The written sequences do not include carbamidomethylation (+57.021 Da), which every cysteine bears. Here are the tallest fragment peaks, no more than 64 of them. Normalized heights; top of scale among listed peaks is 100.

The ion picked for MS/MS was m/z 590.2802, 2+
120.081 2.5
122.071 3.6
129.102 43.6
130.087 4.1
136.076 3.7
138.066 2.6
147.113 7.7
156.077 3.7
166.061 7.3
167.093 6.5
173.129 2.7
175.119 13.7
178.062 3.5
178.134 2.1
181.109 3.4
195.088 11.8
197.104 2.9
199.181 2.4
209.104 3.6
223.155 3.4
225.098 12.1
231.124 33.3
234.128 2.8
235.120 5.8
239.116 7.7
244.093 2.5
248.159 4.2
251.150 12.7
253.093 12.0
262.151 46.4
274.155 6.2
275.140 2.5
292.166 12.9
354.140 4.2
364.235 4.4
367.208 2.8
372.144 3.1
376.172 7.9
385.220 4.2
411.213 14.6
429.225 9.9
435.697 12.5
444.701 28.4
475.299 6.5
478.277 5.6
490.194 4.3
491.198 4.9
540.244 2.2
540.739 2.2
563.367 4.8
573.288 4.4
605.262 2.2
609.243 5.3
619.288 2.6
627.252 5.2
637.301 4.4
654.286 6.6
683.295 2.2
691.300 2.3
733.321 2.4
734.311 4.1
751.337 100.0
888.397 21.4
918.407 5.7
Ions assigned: 175.119 y1 +R, 262.151 y2 +S, 540.244 y4 +YD, 654.286 y5 +N, 751.337 y6 +P, 376.172 y6^2, 888.397 y7 +H, 444.701 y7^2, 292.166 b2 +YK, 429.225 b3 +H, 918.407 b7, 733.321 y6-H2O, 734.311 y6-NH3, 435.697 y7-H2O^2, 274.155 b2-H2O, 275.140 b2-NH3, 411.213 b3-H2O, 235.120 internal-HP, 490.194 internal-PNYD, 136.076 Y immonium
Assignment: YKHPNYDSR
ID confidence: near certain, 99%
Modified residues: none | Share of listed intensity explained: 53% | Backbone bonds with an ion: 6 of 8 | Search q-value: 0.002 | Source protein: Vitamin K-dependent protein C (proca, A0A8P4KGN8) | Position in protein: 268-276

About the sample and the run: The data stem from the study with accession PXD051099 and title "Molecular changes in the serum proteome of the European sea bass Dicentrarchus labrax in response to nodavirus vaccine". Species: Dicentrarchus labrax. Experimental condition: material: blood serum. enzyme=trypsin. Acquisition was done on Orbitrap Exploris 480.